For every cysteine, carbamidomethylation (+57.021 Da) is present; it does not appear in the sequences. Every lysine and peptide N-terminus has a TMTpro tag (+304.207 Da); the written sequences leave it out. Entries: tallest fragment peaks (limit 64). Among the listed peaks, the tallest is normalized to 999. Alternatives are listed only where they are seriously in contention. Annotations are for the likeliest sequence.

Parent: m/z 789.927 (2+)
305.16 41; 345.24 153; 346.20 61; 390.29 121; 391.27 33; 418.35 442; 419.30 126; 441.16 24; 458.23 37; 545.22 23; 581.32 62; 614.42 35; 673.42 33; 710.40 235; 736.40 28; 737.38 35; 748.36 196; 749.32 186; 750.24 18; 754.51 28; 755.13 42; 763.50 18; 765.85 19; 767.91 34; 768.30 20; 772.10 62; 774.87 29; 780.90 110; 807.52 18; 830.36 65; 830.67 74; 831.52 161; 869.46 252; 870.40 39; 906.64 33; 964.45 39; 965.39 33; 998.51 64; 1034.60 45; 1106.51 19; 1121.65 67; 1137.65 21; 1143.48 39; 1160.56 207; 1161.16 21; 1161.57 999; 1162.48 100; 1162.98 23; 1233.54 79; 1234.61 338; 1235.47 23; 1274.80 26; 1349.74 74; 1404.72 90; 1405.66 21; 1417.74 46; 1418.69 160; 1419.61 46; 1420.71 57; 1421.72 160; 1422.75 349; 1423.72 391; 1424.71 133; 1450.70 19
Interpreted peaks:
mz,ion
458.23,y4
545.22,y5
673.42,y7
869.46,y9
998.51,y10
1161.57,y11
418.35,b1
710.40,b3
807.52,b4
906.64,b5
1034.60,b7
1121.65,b8
1404.72,b11
441.16,y4-NH3
754.51,y8-H2O
1143.48,y11-H2O
390.29,a1
780.90,precursor-H2O++
419.30,b1 iso1
870.40,y9 iso1
1162.48,y11 iso1
1405.66,b11 iso1
ID: LYEPVGASPGER, 0.99
Modifications: only the fixed ones; Formula: C64[13C]7H112N16[15N]2O22; Calculated mass: 1577.8374 Da; Matched intensity: 45%; Bonds covered: 8 of 11; Protein: NAD-specific glutamate dehydrogenase, large form (KY5_3163c, A0A291Q8Z4); Position in protein: 585-596; Residues the ladder does not order: G6-A7, P9-E11

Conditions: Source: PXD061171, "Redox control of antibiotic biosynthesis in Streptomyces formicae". The sample analysed here came from Streptomyces formicae. Experimental condition: material: whole-cell biomass; medium: SFM agar; time: 5 days growth. Proteins were subjected to digestion with trypsin. Acquired on Orbitrap Eclipse with CID. The fragment scans are low resolution (about ±0.5 m/z).